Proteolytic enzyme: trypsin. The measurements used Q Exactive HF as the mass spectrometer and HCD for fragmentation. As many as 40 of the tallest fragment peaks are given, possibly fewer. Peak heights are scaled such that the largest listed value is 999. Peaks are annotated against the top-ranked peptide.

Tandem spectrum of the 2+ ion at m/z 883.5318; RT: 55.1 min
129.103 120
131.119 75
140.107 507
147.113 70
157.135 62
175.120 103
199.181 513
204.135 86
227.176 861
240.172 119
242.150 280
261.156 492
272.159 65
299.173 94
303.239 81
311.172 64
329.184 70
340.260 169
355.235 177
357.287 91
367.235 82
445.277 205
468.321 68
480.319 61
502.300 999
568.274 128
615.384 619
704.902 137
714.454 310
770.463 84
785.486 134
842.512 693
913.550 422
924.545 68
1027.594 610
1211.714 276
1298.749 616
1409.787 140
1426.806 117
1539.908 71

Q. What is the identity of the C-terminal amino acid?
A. Lysine, i.e. K.

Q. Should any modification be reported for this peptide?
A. Yes, list propionylation on K6 and propionylation on K14.

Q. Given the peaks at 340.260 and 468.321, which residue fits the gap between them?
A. Subtraction gives 128.061, which matches the residue mass of glutamine (Q) (128.059).

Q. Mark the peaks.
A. [(147.113, "y1 +K"), (204.135, "y2 +G"), (261.156, "y3 +G"), (445.277, "y4 +K[Propionyl]"), (502.300, "y5 +G"), (615.384, "y6 +I"), (714.454, "y7 +V"), (785.486, "y8 +A"), (842.512, "y9 +G"), (913.550, "y10 +A"), (1027.594, "y11 +N"), (1211.714, "y12 +K[Propionyl]"), (1298.749, "y13 +S"), (1426.806, "y14 +Q"), (227.176, "b2 +IL"), (340.260, "b3 +L"), (468.321, "b4 +Q"), (129.103, "y1-H2O"), (1409.787, "y14-NH3"), (704.902, "y14-H2O²⁺"), (199.181, "a2"), (242.150, "int LQ"), (272.159, "int SK[Propionyl]"), (299.173, "int K[Propionyl]N"), (311.172, "int LQS-H2O"), (329.184, "int LQS"), (355.235, "int LLQ")]

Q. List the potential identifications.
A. {"ILLQSK[Propionyl]NAGAVIGK[Propionyl]GGK": "very likely, 90%"}

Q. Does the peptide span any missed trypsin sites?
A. No missed sites.